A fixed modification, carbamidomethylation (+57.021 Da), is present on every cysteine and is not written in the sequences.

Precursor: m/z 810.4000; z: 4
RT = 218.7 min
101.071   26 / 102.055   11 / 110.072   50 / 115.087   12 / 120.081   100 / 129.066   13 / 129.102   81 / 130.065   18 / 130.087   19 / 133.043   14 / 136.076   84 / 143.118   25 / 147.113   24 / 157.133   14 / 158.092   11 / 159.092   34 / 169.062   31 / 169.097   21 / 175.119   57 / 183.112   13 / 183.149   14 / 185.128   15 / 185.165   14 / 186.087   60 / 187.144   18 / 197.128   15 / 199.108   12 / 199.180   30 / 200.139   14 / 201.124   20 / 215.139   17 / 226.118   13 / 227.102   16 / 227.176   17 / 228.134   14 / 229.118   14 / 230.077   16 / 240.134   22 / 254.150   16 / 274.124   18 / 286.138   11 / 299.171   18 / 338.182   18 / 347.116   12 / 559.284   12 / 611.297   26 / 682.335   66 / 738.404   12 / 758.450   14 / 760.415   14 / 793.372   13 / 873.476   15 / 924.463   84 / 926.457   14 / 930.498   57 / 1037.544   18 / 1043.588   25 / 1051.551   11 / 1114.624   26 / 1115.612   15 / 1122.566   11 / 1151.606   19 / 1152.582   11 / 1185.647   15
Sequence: GQICWYQKPGVGLDAINDANLLEACIYR via the M+1 peak, 0.35; else GQICWYQKPGVGLDAINDAN(deam)LLEACIYR, 0.35; else GQICWYQKPGVGLDAIN(deam)DANLLEACIYR, 0.15; else GQICWYQ(deam)KPGVGLDAINDANLLEACIYR, 0.05
Protein: Farnesyl pyrophosphate synthase (FDPS, P14324) | Organism: Homo sapiens | Neutral mass: 3237.571 Da (M+1 peak)
Ion assignments for the leading candidate: 101.071 = Q immonium | 102.055 = E immonium | 133.043 = C(cam) immonium | 136.076 = Y immonium | 158.092 = a2 | 159.092 = W immonium | 169.062 = b2-NH3 | 175.119 = y1 | 186.087 = b2 | 254.150 = int. PGV | 286.138 = int. GLD | 299.171 = b3 | 338.182 = y2 | 611.297 = y4 | 682.335 = y5 | 793.372 = y6-H2O | 924.463 = y7 | 1037.544 = y8

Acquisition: Sample: Homo sapiens. Recorded for this sample: material: primary fibroblasts; treatment: untreated control; extract: cytoplasmic fraction; method: LC-MS/MS data-dependent, Q Exactive, label-free. Proteolysis was carried out with trypsin. Acquired with HCD fragmentation.